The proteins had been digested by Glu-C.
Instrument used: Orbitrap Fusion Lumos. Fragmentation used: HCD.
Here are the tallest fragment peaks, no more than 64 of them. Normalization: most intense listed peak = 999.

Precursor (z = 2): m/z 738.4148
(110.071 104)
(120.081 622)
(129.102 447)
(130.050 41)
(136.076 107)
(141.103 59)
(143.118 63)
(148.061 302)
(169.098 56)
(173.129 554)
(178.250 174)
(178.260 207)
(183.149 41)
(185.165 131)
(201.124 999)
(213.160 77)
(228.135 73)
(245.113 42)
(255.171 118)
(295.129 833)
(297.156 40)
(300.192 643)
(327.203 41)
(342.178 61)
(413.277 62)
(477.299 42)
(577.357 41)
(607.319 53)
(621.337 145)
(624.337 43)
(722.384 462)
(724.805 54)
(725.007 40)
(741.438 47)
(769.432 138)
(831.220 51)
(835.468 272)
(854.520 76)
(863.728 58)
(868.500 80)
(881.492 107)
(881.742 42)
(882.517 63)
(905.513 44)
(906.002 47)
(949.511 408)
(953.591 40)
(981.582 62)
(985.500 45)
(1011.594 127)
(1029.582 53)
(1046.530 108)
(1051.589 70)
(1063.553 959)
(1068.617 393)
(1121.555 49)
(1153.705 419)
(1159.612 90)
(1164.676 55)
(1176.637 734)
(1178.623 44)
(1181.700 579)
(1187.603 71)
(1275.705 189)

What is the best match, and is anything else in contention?
SLVLNNITRGIFE
Estimated probability: 99%
Other contenders: none in contention

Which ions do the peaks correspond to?
  120.081 F immonium
  130.050 y1-H2O
  148.061 y1
  173.129 a2
  185.165 LV-CO internal
  201.124 b2
  213.160 LV internal
  228.135 LN internal
  295.129 y2
  300.192 b3
  327.203 VLN internal
  342.178 LNN internal
  413.277 b4
  621.337 y5
  624.337 b6-NH3
  722.384 y6
  835.468 y7
  949.511 y8
  1011.594 b9
  1046.530 y9-NH3
  1051.589 b10-NH3
  1063.553 y9
  1068.617 b10
  1153.705 a11
  1159.612 y10-NH3
  1164.676 b11-NH3
  1176.637 y10
  1181.700 b11
  1275.705 y11

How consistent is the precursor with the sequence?
theoretical_mz=738.4145; error=+0.5 ppm.

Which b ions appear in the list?
b2, b3, b4, b9, b10 and b11.